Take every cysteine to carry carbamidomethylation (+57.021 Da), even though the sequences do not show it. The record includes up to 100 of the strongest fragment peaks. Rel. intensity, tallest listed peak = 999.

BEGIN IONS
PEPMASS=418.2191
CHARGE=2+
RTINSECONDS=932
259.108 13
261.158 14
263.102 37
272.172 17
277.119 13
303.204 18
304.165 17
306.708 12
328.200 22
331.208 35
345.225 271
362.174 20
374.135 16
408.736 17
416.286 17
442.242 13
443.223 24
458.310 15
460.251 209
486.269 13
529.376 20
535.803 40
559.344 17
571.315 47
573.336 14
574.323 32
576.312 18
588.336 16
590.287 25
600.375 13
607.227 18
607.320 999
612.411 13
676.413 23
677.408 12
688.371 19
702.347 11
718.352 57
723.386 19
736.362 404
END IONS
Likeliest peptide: VEFDVAR
Confidence in the match: 90%
Close rivals: VEFEVGR (confidence 10%)
The evidence is split between these peptides.
Mods: none
Theoretical neutral mass: 834.4236 Da
Precursor mass error: +0.1 ppm
Share of listed intensity explained: 81%
Backbone bonds with an ion: 5 of 6
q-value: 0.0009
Source protein: Cold-shock protein (BHS09_16380, A0A4Y6BV86)
Position in protein: 48-54
Taxon: Myxococcus xanthus
Observed mass: 834.424 Da
Peak annotations under the best match: {"y3": 345.225, "y4": 460.251, "y5": 607.320, "y5^2+": 304.165, "y6": 736.362, "b5": 590.287, "y3-17": 328.200, "y4-18": 442.242, "y4-17": 443.223, "y6-18": 718.352, "internal EF-18": 259.108, "internal FD": 263.102, "internal EF": 277.119, "internal FDV": 362.174}

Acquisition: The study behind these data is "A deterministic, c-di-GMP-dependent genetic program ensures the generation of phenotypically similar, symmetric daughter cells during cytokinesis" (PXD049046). The biological source of the sample is Myxococcus xanthus. Recorded for this sample: material: cells; treatment: biotin 100 µM and cephalexin 35 µg/ml; time: 4 h; medium: 1% CTT liquid medium; extract: streptavidin enrichment of biotinylated proteins, on-bead tryptic digest. Proteolysis was carried out with trypsin. Acquisition details: instrument Orbitrap Exploris 480, fragmentation HCD.